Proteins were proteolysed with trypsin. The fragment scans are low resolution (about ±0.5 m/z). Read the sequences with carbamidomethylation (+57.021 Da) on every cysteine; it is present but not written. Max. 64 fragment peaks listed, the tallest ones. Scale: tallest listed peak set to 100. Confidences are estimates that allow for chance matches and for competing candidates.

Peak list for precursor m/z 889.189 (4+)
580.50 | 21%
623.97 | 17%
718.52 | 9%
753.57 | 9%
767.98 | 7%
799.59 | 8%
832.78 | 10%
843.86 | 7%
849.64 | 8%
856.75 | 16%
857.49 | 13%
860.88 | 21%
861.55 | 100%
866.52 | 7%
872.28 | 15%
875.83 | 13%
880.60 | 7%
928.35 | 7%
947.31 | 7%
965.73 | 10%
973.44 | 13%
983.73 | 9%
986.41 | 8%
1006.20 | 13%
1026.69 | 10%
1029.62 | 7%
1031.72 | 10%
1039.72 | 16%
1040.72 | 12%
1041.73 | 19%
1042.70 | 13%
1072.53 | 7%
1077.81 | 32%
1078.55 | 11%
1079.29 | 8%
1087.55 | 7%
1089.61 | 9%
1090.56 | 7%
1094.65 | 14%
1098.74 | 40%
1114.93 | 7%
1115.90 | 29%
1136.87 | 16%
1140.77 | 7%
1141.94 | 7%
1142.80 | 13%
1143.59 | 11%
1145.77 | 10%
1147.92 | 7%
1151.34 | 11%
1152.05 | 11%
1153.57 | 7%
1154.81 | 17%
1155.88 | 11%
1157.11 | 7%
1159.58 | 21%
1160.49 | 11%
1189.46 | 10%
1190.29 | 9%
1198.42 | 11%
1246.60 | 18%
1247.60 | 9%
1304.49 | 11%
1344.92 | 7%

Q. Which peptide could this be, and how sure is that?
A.
- IPLNTVDLCQVLEEWRDLISPDNDAEKENK 99%

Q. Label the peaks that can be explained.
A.
- y27+++, 1077.81
- y10, 1159.58
- y10++, 580.50
- b17++, 1041.73
- y11, 1246.60
- y11++, 623.97
- b19++ or b10, 1154.81
- y26+++, 1039.72
- y18++, 1094.65
- y25+++, 1006.20
- y10 M+1, 1160.49
- b22++, 1304.49
- b20++, 1198.42
- y19++, 1151.34
- b9, 1026.69
- y16++, 965.73
- b19-H2O++, 1145.77
- y11 M+1, 1247.60
- y6, 718.52
- b7, 753.57
- y8, 947.31
- y29+++, 1147.92
- y19+++, 767.98
- b8, 866.52
- y22++, 1344.92

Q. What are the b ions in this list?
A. b7, b8, b9, b17, b20 and b22.

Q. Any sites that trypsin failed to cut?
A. 2, after R16 and K27.

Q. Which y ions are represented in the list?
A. y6, y8, y10, y11, y16, y18, y19, y22, y25, y26, y27 and y29.